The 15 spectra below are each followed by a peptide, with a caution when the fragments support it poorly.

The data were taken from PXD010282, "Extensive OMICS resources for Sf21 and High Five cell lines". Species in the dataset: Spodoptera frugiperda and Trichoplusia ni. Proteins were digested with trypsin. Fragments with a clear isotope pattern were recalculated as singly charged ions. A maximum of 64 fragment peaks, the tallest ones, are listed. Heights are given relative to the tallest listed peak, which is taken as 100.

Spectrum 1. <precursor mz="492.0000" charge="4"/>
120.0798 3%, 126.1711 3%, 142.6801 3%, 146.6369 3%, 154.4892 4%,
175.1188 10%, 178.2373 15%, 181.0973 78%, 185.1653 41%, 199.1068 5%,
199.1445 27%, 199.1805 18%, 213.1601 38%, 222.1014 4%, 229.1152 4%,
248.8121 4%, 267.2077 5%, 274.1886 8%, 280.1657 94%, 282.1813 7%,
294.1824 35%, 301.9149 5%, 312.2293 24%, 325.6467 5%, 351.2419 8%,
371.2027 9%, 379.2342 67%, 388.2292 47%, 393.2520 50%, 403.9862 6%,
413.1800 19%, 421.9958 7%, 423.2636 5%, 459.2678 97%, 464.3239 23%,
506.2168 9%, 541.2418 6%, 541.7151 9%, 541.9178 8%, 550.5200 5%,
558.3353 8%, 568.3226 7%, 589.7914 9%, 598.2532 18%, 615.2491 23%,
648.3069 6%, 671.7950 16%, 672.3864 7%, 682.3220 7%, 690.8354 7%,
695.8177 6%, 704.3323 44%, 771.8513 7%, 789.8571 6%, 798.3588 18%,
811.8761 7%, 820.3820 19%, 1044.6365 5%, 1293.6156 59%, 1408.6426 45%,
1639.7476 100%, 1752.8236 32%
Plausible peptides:
1. VLLPTVLSMADDNVANVR + a calcium ion in place of two protons (+37.947 Da) (site open), 0.90
Peaks accounted for:
175.1188	y(1)+
181.0973	internal PT-H2O
185.1653	a(2)+
199.1068	internal PT
213.1601	b(2)+
274.1886	y(2)+
371.2027	y(3)-NH3+
388.2292	y(3)+
413.1800	y(7)++
459.2678	y(4)+
506.2168	y(9)++
558.3353	y(5)+
615.2491	y(11)++
671.7950	y(12)++
672.3864	y(6)+
771.8513	y(14)++
811.8761	y(15)-NH3++
820.3820	y(15)++
1293.6156	b(12)+
1639.7476	y(15)+
1752.8236	y(16)+

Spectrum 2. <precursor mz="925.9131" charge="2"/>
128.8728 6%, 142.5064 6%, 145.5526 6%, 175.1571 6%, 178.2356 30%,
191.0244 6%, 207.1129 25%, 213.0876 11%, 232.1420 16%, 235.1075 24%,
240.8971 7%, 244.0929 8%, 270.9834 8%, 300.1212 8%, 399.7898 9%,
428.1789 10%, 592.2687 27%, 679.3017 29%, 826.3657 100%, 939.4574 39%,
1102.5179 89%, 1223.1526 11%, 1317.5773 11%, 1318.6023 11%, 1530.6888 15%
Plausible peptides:
1. SFSPDSQYIFSGSTDGR, 0.90
Peaks accounted for:
207.1129	a(2)+
213.0876	internal PD
232.1420	y(2)+
235.1075	b(2)+
300.1212	internal SPD
428.1789	internal PDSQ
592.2687	y(6)+
679.3017	y(7)+
826.3657	y(8)+
939.4574	y(9)+
1102.5179	y(10)+

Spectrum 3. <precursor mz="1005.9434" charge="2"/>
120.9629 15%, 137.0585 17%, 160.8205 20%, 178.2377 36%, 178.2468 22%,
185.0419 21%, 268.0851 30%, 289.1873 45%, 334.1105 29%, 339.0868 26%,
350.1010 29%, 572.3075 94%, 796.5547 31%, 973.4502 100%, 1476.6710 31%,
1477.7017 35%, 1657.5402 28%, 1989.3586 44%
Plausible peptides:
1. SM[+15.9949]DALAAGDKDESMPADAAK via the M+1 peak, 0.60
Peaks accounted for:
289.1873	y(3)+
350.1010	b(3)+
572.3075	y(6)+
973.4502	precursor-CH4SO++
1476.6710	y(15)+

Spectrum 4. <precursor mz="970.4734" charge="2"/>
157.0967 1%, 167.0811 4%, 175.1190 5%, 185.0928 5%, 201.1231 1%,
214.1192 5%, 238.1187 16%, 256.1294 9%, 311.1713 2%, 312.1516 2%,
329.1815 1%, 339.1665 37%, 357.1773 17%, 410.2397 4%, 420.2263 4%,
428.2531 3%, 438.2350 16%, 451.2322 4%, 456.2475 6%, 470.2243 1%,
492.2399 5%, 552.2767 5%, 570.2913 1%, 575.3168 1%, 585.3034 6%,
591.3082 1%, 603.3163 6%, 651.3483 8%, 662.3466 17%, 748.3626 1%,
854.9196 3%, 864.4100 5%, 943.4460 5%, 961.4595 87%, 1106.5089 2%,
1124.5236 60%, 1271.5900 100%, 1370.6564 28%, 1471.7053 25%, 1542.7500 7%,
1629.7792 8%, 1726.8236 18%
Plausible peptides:
1. [+43.0058]-AVPSATVFYPSDAVSTER, 0.85
Peaks accounted for:
157.0967	internal PS-CO
167.0811	internal PS-H2O
175.1190	y(1)+
185.0928	internal PS
201.1231	internal TV
214.1192	b(2)+
238.1187	internal PSA-H2O
256.1294	internal PSA
311.1713	b(3)+
357.1773	internal PSAT
451.2322	b(5)-H2O+
456.2475	internal PSATV
470.2243	internal PSDAV
492.2399	y(4)+
552.2767	b(6)-H2O+
570.2913	b(6)+
591.3082	y(5)+
603.3163	internal PSATVF
651.3483	b(7)-H2O+
662.3466	y(6)+
854.9196	y(16)-H2O++
864.4100	y(8)+
943.4460	y(9)-H2O+
961.4595	y(9)+
1106.5089	y(10)-H2O+
1124.5236	y(10)+
1271.5900	y(11)+
1370.6564	y(12)+
1471.7053	y(13)+
1542.7500	y(14)+
1629.7792	y(15)+
1726.8236	y(16)+

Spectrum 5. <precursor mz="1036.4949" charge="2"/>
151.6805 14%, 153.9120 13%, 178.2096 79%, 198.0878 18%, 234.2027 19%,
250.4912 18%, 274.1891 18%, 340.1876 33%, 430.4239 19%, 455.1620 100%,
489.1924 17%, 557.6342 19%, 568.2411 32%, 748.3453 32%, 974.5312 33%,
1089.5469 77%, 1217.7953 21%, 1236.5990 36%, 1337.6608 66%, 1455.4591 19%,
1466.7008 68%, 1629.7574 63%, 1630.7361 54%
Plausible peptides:
1. GTGVQYETFDILTDEEVR, 0.90
Peaks accounted for:
198.0878	b(3)-H2O+
274.1891	y(2)+
748.3453	y(6)+
974.5312	y(8)+
1089.5469	y(9)+
1236.5990	y(10)+
1337.6608	y(11)+
1466.7008	y(12)+
1629.7574	y(13)+

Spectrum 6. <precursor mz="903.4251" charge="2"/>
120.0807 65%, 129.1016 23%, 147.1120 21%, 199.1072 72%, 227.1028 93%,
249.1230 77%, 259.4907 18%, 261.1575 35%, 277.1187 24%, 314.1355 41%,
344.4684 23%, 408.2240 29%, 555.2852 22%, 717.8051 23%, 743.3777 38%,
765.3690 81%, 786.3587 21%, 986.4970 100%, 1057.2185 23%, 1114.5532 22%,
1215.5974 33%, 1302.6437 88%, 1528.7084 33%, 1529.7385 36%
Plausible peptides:
1. FEPESTQSGVSTFFNK via the M+1 peak, 0.99
Peaks accounted for:
120.0807	Imm-F
129.1016	y(1)-H2O+
147.1120	y(1)+
199.1072	internal EP-CO
227.1028	internal EP
249.1230	a(2)+
261.1575	y(2)+
277.1187	b(2)+
314.1355	internal PES
408.2240	y(3)+
555.2852	y(4)+
743.3777	y(6)+
986.4970	y(9)+
1114.5532	y(10)+
1215.5974	y(11)+
1302.6437	y(12)+
1528.7084	y(14)+

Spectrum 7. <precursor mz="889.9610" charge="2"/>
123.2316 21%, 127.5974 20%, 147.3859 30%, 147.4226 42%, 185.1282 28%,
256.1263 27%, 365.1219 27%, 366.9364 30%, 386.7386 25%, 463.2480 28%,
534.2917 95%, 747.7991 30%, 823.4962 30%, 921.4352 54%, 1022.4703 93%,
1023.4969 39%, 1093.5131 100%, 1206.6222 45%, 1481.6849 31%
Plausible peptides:
1. LAITSSLATGSQN[+0.9840]ATSQK, 0.85
Peaks accounted for:
185.1282	b(2)+
463.2480	y(4)+
534.2917	y(5)+
921.4352	y(9)+
1022.4703	y(10)+
1093.5131	y(11)+
1481.6849	y(15)+

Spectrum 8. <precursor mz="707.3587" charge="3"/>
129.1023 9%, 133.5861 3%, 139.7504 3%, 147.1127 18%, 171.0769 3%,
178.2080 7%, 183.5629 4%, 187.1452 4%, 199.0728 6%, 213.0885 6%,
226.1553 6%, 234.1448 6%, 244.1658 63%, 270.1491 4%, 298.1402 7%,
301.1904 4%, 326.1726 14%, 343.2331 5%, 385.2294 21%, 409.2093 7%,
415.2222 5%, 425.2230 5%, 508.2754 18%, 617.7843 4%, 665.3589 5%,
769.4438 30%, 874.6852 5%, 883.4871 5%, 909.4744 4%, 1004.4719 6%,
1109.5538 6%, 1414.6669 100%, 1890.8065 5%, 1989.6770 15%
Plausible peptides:
1. ESVVLHAN[+0.9840]GNTNNPDLTVPK, 0.60
2. ESVVLHANGN[+0.9840]TNNPDLTVPK, 0.20
3. ESVVLHANGNTN[+0.9840]NPDLTVPK, 0.10
Peaks accounted for, assuming the first:
129.1023	y(1)-H2O+
147.1127	y(1)+
199.0728	b(2)-H2O+
213.0885	internal PD
226.1553	y(2)-H2O+
244.1658	y(2)+
298.1402	b(3)-H2O+
326.1726	internal PDL
343.2331	y(3)+
385.2294	y(7)++
415.2222	b(4)+
665.3589	b(6)+
769.4438	y(7)+
883.4871	y(8)+
1004.4719	b(10)-H2O+

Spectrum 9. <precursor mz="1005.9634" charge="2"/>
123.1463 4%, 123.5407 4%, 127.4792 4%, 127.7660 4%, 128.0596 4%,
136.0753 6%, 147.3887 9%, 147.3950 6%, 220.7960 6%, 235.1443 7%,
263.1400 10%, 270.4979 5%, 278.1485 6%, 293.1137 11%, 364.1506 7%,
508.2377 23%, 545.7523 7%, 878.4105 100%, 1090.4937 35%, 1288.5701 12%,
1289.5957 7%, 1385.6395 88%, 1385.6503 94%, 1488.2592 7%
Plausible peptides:
1. YVYEAPPTPN[+0.9840]GPNYQSGR, 0.85
Peaks accounted for:
136.0753	Imm-Y
235.1443	a(2)+
263.1400	b(2)+
293.1137	internal YE
364.1506	internal YEA
508.2377	internal PPTPN[+0.9840]
545.7523	y(10)++
878.4105	y(8)+
1090.4937	y(10)+
1288.5701	y(12)+
1385.6395	y(13)+

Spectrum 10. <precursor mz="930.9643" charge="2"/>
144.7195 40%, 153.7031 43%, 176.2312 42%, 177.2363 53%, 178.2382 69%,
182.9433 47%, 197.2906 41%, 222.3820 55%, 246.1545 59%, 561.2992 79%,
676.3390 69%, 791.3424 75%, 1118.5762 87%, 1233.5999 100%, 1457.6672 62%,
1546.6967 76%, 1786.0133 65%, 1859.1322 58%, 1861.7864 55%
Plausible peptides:
1. GNLTELDTLLDDLSN[+0.9840]AR, 0.90
Peaks accounted for:
246.1545	y(2)+
561.2992	y(5)+
676.3390	y(6)+
791.3424	y(7)+
1118.5762	y(10)+
1233.5999	y(11)+

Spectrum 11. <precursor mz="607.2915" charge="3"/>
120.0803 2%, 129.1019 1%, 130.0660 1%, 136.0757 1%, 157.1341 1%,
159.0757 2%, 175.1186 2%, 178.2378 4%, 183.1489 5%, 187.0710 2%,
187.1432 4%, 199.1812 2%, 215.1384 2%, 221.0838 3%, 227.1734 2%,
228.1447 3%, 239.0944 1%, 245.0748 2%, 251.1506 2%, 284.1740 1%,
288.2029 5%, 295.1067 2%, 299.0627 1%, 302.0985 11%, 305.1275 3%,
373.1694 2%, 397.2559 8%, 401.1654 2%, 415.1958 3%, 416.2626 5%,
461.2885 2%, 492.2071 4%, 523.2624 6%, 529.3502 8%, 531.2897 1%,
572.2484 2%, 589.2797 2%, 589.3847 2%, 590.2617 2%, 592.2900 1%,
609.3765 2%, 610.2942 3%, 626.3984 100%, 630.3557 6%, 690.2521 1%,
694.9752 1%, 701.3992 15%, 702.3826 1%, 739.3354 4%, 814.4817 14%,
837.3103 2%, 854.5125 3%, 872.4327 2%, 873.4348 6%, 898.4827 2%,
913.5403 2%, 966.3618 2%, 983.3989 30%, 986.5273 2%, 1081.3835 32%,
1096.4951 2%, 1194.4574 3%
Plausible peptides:
1. RAPS[+79.9663]ESEEDIPLLQR, 0.85
2. RAPSES[+79.9663]EEDIPLLQR, 0.10
Same sequence; the site is what is uncertain.
Peaks accounted for, assuming the first:
175.1186	y(1)+
199.1812	internal LL-CO
227.1734	internal LL
228.1447	b(2)+
245.0748	internal ED
416.2626	y(3)+
492.2071	b(9)-H3PO4++
523.2624	b(5)-H3PO4+
529.3502	y(4)+
609.3765	y(5)-NH3+
610.2942	b(6)-H3PO4+
626.3984	y(5)+
690.2521	b(6)-H2O+
739.3354	b(7)-H3PO4+
837.3103	b(7)+
854.5125	y(7)+
966.3618	b(8)+
983.3989	b(9)-H3PO4+
1081.3835	b(9)+
1096.4951	b(10)-H3PO4+
1194.4574	b(10)+

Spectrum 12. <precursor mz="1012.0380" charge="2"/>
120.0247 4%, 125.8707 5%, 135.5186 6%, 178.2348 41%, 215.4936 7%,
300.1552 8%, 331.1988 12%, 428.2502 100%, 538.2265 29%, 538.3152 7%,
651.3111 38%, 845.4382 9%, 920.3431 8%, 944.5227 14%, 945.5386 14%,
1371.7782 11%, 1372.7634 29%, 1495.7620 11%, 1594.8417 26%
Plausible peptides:
1. IDGHDLPSELPAHLVPPSK via the M+1 peak, 0.90
Peaks accounted for:
331.1988	y(3)+
428.2502	y(4)+
538.2265	b(5)+
651.3111	b(6)+
945.5386	y(9)+
1371.7782	y(13)+
1495.7620	b(14)+
1594.8417	b(15)+

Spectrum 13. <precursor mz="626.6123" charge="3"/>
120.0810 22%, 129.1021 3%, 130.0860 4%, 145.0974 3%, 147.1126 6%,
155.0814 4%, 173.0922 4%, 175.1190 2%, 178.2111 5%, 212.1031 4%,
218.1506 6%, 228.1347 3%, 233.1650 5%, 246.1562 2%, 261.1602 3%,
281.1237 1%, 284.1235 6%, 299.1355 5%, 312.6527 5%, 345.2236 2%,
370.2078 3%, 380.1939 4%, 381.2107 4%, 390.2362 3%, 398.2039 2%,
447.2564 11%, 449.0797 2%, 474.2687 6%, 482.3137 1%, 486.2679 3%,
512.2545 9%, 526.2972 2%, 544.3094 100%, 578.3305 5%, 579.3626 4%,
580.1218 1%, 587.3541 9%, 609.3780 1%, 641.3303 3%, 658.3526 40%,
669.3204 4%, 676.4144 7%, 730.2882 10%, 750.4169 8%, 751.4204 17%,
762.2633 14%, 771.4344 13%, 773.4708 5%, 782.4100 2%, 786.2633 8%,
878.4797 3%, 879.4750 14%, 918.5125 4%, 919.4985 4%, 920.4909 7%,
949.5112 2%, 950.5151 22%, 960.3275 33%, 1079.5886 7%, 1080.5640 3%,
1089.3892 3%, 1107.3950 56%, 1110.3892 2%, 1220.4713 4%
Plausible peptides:
1. CDM[+15.9949]YAKCEFLNPGGSVK, 0.90
Peaks accounted for:
120.0810	Imm-F
129.1021	y(1)-H2O+
130.0860	y(1)-NH3+
147.1126	y(1)+
155.0814	internal PG
212.1031	internal NP
228.1347	internal LN
233.1650	internal FL-CO
261.1602	internal FL
299.1355	internal PGGS
390.2362	y(4)+
398.2039	internal PGGSV
447.2564	y(5)+
526.2972	y(6)-H2O+
544.3094	y(6)+
641.3303	y(7)-NH3+
658.3526	y(7)+
771.4344	y(8)+
918.5125	y(9)+
960.3275	b(8)+
1089.3892	b(9)-H2O+
1107.3950	b(9)+
1220.4713	b(10)+

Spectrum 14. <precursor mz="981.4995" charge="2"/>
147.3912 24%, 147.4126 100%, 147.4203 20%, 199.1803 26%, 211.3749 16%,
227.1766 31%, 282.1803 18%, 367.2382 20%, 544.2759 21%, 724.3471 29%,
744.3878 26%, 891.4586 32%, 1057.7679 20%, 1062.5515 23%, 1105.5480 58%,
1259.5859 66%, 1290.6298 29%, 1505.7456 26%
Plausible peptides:
1. IISAASEGGAN[+0.9840]VFTVSYFK, 0.85
Peaks accounted for:
199.1803	a(2)+
227.1766	b(2)+
367.2382	b(4)-H2O+
544.2759	y(4)+
744.3878	y(6)+
891.4586	y(7)+
1105.5480	y(9)+
1290.6298	y(12)+
1505.7456	b(16)+

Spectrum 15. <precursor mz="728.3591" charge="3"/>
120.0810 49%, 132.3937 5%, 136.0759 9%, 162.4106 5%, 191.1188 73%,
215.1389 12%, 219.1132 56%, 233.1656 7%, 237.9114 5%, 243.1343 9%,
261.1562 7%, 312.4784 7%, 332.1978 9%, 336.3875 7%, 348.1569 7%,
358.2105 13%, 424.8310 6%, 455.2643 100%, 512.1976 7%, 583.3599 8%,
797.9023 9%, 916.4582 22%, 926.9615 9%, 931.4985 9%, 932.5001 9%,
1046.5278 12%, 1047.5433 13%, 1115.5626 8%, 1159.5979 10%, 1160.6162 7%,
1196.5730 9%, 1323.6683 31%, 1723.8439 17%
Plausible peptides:
1. AFLEENGVYLDSFN[+0.9840]KPPNK, 0.50
2. AFLEEN[+0.9840]GVYLDSFNKPPNK, 0.25
Same sequence; the site is what is uncertain.
Peaks accounted for, assuming the first:
120.0810	Imm-F
136.0759	Imm-Y
191.1188	a(2)+
215.1389	internal LE-CO
219.1132	b(2)+
243.1343	internal LE
261.1562	y(2)+
332.1978	b(3)+
358.2105	y(3)+
455.2643	y(4)+
583.3599	y(5)+
932.5001	y(8)+
1160.6162	y(10)+
1323.6683	y(11)+